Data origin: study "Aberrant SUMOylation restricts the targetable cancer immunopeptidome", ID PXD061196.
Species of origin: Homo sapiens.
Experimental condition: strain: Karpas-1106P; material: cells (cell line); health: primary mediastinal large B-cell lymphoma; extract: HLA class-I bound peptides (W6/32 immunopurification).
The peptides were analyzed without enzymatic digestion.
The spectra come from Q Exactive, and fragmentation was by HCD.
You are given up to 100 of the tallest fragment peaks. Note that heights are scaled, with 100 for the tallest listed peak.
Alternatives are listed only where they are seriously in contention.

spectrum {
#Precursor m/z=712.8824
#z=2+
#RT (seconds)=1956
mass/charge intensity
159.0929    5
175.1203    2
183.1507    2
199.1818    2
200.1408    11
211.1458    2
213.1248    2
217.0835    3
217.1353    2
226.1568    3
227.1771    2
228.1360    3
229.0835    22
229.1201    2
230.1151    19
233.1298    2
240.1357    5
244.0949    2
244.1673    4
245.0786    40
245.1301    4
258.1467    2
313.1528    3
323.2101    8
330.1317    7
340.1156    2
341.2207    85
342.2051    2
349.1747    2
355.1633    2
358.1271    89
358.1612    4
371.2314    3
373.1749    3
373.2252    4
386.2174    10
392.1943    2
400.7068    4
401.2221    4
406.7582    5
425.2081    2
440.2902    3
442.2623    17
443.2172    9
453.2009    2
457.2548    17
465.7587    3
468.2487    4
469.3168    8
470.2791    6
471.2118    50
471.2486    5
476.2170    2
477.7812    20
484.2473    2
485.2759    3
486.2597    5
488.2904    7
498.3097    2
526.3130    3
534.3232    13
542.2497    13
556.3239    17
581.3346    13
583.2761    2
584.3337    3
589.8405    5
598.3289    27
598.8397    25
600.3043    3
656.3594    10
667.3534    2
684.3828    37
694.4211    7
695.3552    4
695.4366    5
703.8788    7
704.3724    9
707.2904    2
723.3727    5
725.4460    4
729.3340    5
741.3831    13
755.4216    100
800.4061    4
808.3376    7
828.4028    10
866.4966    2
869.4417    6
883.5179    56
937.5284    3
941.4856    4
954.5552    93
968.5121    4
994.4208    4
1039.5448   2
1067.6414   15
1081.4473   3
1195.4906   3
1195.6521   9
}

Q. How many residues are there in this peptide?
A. Residues: 14.

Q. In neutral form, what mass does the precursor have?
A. 1423.750 Da; that is (m/z − 1.00728) times 2.

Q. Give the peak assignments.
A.
200.1408: internal AK
217.0835: internal DE-CO
228.1360: internal QV
229.0835: b2
230.1151: y3
245.0786: internal DE
330.1317: a3
340.1156: b3-H2O
358.1271: b3
358.1612: internal DEI
386.2174: y4
442.2623: y9²⁺
443.2172: a4
453.2009: b4-H2O
457.2548: y5
471.2118: b4
477.7812: y10²⁺
534.3232: y11²⁺
542.2497: b5
556.3239: y6
589.8405: y12-H2O²⁺
598.3289: b11²⁺
598.8397: y12²⁺
656.3594: y13²⁺
667.3534: y7-NH3
684.3828: y7
703.8788: p-H2O²⁺
704.3724: p-NH3²⁺
723.3727: b7-H2O
741.3831: b7
755.4216: y8
866.4966: y9-NH3
869.4417: b8
883.5179: y9
937.5284: y10-NH3
954.5552: y10
968.5121: b9
1039.5448: b10
1067.6414: y11
1195.6521: b11

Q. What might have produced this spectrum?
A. (+42.01)-ADEIAKAQVARPGG
Probability correct: 99%

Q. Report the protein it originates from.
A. Adenosine 5'-monophosphoramidase HINT1 (HINT1, P49773), residues 2 to 15.